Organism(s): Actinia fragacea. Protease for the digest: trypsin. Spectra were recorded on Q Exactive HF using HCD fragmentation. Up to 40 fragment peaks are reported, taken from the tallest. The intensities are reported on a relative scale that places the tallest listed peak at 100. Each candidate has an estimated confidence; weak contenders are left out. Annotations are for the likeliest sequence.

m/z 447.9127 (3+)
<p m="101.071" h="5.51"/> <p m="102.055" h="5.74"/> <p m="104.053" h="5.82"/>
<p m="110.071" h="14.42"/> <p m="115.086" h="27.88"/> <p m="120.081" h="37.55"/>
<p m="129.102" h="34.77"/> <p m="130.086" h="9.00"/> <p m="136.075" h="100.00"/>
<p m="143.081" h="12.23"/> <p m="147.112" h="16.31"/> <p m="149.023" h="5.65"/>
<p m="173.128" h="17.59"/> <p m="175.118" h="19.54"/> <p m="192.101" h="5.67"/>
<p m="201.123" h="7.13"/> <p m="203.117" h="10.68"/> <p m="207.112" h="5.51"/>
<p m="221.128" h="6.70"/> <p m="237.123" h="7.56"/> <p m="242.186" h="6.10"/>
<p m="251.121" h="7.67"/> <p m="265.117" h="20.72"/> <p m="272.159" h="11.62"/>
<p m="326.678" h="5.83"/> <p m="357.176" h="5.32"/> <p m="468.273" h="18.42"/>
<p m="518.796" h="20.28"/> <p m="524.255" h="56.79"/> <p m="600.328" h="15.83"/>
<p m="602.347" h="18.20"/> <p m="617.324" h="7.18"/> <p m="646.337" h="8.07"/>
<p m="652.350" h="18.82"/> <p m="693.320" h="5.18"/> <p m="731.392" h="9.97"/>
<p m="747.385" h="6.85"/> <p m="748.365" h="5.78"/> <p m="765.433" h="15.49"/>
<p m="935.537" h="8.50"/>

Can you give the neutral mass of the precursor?
The m/z less the proton mass (1.00728), all multiplied by 3, is 1340.716 Da.

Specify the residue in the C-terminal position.
Arginine (R).

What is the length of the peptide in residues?
12 amino acid residues.

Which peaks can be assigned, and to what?
y1 at 175.118, y4 at 524.255, y5 at 652.350, y5++ at 326.678, y6 at 765.433, y8 at 935.537, y8++ at 468.273, y9++ at 518.796, y10++ at 600.328, b2 at 143.081, a2 at 115.086, YT-CO internal at 237.123, LK internal at 242.186, YT internal at 265.117, TGL internal at 272.159, H immonium at 110.071, Y immonium at 136.075

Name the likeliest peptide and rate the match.
#1 AAYTGLLKPHDR: confident